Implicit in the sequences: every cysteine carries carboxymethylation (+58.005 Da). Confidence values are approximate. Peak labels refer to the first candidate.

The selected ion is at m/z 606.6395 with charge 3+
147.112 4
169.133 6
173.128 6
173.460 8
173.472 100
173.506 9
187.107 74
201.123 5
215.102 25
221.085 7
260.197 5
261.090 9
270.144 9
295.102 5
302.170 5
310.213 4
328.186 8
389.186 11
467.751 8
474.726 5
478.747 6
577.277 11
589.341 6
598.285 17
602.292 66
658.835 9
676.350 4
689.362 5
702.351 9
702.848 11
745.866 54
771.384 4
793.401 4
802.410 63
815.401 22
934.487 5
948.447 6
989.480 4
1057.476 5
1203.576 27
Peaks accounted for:
ion	m/z
y1 +K	147.112
y2 +I	260.197
y7	815.401
y10 +PM(+31.99)K	1203.576
y10++	602.292
y11++ +L	658.835
y12++ +S	702.351
y13++ +S	745.866
y14++ +L	802.410
b2 +DV	215.102
b3 +L	328.186
y14-H2O++	793.401
a2	187.107
internal LS-CO	173.128
internal LS	201.123
internal PM(+31.99)	261.090
internal PM(+31.99)K	389.186
y12++ iso1	702.848
Candidate: DVLSSLPM(+31.99)KPCPEAIK
Assignment confidence: good, 90%
Also possible: -
PTMs: dioxidation on M8; Molecular formula: C78H132N18O27S2; Mass error: +0.9 ppm; Explained intensity: 63%; Backbone bonds with an ion: 8 of 15; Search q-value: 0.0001; Residues the ladder does not order: D1-V2, P7-K9, P10-A14

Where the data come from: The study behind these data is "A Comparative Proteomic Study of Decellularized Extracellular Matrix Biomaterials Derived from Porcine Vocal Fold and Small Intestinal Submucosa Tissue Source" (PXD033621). The sample derives from Sus scrofa. Conditions of this sample: material: small intestinal submucosa; treatment: decellularized (commercial). Protein digestion was performed with trypsin. Mass spectrometer used: Orbitrap Fusion.